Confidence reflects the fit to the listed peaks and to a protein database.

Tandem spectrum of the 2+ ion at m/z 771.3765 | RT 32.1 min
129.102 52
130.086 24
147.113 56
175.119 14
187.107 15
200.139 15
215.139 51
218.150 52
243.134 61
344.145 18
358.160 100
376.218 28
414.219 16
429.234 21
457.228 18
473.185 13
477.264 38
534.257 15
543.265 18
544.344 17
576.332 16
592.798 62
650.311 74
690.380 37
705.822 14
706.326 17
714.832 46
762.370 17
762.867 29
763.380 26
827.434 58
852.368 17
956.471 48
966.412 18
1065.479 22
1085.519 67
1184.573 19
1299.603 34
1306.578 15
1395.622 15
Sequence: IEDVEEHNVTSAAK, very high
Elemental formula: C64H104N18O26 | Calculated mass: 1540.7369 Da | Matched intensity: 94% | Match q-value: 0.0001 | Precursor neutral mass: 1540.738 Da
Identified fragments:
ion	m/z
y1-H2O	129.10
y1-NH3	130.09
y1	147.11
y2-H2O	200.14
a2	215.14
y2	218.15
b2	243.13
internal-EDV	344.15
b3	358.16
y4	376.22
y8^2	414.22
a4	429.23
b4	457.23
internal-EDVE	473.19
y5	477.26
y10-H2O^2	534.26
y10^2	543.27
y6	576.33
y11^2	592.80
y12^2	650.31
y7	690.38
y13-H2O^2	705.82
y13-NH3^2	706.33
y13^2	714.83
precursor-H2O^2	762.37
precursor-NH3^2	762.87
y8	827.43
b7	852.37
y9	956.47
b8	966.41
b9	1065.48
y10	1085.52
y11	1184.57
y12	1299.60
b12-H2O	1306.58
b13	1395.62

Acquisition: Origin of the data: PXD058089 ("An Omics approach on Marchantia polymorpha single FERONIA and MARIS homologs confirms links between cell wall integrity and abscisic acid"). The material is from Marchantia polymorpha. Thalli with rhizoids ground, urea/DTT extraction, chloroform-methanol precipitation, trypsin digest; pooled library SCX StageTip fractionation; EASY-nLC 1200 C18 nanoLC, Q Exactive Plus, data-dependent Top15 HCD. Sample details: run type: fraction series; material: thallus with rhizoids; pooled conditions: Tak-1, Tak-2, Mpfer-1, Mpmri-1; extract: strong cation exchange fractionation; fraction: SCX fraction 5. Proteins were proteolysed with trypsin. Instrument = Q Exactive Plus; fragmentation = HCD.